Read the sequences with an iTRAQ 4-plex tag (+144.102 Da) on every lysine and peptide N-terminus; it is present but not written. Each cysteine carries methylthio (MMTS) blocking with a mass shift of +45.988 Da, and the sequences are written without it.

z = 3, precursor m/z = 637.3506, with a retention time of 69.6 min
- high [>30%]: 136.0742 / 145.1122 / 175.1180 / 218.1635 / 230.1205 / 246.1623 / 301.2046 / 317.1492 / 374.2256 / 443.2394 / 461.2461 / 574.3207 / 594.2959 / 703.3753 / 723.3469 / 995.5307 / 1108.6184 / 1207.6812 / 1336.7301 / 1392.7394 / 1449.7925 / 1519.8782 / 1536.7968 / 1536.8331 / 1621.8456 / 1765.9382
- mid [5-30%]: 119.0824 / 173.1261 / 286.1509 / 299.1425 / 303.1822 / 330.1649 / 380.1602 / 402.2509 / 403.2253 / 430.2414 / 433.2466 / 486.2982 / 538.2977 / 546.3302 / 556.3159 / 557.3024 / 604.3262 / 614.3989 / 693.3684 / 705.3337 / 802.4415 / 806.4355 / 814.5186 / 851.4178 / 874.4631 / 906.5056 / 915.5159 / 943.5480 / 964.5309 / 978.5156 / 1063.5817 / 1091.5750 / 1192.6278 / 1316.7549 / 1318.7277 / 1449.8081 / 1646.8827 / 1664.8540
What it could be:
  TQSIEVLKEYQQR (confidence 0.98)
PTMs: only the fixed ones; Calculated mass: 1909.0513 Da; Error: -11.1 ppm; Bond coverage: 10 of 12; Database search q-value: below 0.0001; Precursor neutral mass: 1909.030 Da; Order not shown by the fragments: T1-Q2, Y10-Q11
Fragment annotation: 136.0742 = Imm-Y, 175.1180 = y1, 218.1635 = a1, 286.1509 = y2-NH3, 303.1822 = y2, 330.1649 = int SIE, 433.2466 = a3, 443.2394 = b3-H2O, 461.2461 = b3, 546.3302 = a4, 556.3159 = b4-H2O, 557.3024 = b4-NH3, 574.3207 = b4, 594.2959 = y4, 614.3989 = int EVLK, 693.3684 = int KEYQ, 703.3753 = b5, 705.3337 = y5-H2O, 723.3469 = y5, 802.4415 = b6, 915.5159 = b7, 978.5156 = y6-NH3, 995.5307 = y6, 1091.5750 = y7-NH3, 1108.6184 = y7, 1207.6812 = y8, 1316.7549 = b9, 1318.7277 = y9-H2O, 1336.7301 = y9, 1449.8081 = y10, 1536.8331 = y11, 1646.8827 = y12-H2O

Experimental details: The sample is from Acidithiobacillus ferrooxidans ATCC 53993. The study asks how the biomining acidophile Acidithiobacillus ferrooxidans ATCC 53993 copes with high cadmium concentrations. Cells grown without cadmium, cells adapted to 100 mM CdSO4 and cells given a 60 min shock in 75 mM CdSO4 were compared by iTRAQ 4-plex quantitative proteomics. The three labelled samples were pooled into one mix, which was injected three times as technical replicates. Conditions of this sample: strain: ATCC 53993; material: cells; itraq mix: control (114), adapted to 100 mM CdSO4 (115), 60 min shock in 75 mM CdSO4 (116). Digest: trypsin. MS instrument: TripleTOF 5600.